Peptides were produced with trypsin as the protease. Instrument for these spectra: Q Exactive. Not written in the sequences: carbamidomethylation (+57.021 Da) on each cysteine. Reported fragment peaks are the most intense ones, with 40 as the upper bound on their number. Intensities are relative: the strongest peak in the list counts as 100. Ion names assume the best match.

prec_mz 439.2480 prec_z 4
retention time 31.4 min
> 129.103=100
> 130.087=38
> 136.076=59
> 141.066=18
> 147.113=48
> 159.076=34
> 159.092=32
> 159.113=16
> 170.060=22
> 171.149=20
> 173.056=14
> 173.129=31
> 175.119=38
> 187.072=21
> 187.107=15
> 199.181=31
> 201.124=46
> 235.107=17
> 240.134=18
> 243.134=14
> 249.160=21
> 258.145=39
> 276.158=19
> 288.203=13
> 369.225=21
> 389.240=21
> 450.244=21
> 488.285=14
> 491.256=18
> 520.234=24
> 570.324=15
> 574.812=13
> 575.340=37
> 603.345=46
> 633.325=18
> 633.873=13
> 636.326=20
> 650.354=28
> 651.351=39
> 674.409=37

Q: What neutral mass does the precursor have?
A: By the relation M = (m/z − 1.00728) × 4, M is 1752.963 Da.

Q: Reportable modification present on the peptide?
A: The answer is no.

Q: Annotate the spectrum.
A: 147.113: y(1) +K; 276.158: y(2) +E; 389.240: y(3) +L; 575.340: y(5) +SV; 674.409: y(6) +V; 633.873: y(11)^2+; 159.076: b(2) +TG; 491.256: b(9)^2+; 129.103: y(1)-18; 130.087: y(1)-17; 258.145: y(2)-18; 141.066: b(2)-18

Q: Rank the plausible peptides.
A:
1. TGETVKVEHVVSVLEK, 0.99

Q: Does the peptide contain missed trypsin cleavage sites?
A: 1, on the C-terminal side of K6.